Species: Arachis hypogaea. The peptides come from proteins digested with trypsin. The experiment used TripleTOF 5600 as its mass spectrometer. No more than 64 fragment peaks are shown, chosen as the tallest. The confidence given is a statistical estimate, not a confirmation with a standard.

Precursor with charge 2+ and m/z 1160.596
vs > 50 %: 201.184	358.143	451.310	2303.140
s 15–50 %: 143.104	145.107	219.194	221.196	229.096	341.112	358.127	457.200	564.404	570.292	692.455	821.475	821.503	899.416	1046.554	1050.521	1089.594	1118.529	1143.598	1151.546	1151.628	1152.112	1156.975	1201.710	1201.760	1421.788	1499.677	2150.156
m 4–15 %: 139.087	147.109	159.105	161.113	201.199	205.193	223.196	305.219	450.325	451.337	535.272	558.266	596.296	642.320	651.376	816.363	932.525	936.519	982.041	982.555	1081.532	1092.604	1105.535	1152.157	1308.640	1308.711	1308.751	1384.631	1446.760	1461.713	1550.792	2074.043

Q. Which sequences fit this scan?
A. NNEVLAEEISERDEGALK[+304.2054]
How sure: very strong, 99%

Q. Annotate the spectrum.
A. 451.31 -> y1; 564.40 -> y2; 692.46 -> y4; 821.50 -> y5; 936.52 -> y6; 1092.60 -> y7; 1308.71 -> y9; 1421.79 -> y10; 1550.79 -> y11; 932.53 -> y14^2+; 982.04 -> y15^2+; 1046.55 -> y16^2+; 229.10 -> b2; 358.14 -> b3; 457.20 -> b4; 570.29 -> b5; 899.42 -> b8; 1384.63 -> b12; 1499.68 -> b13; 2074.04 -> y16-H2O; 341.11 -> b3-NH3; 1081.53 -> b10-H2O; 1151.63 -> prec-H2O^2+; 1152.11 -> prec-NH3^2+; 982.56 -> y15^2+ iso1

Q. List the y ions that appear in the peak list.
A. y1, y2, y4, y5, y6, y7, y9, y10, y11, y14, y15 and y16.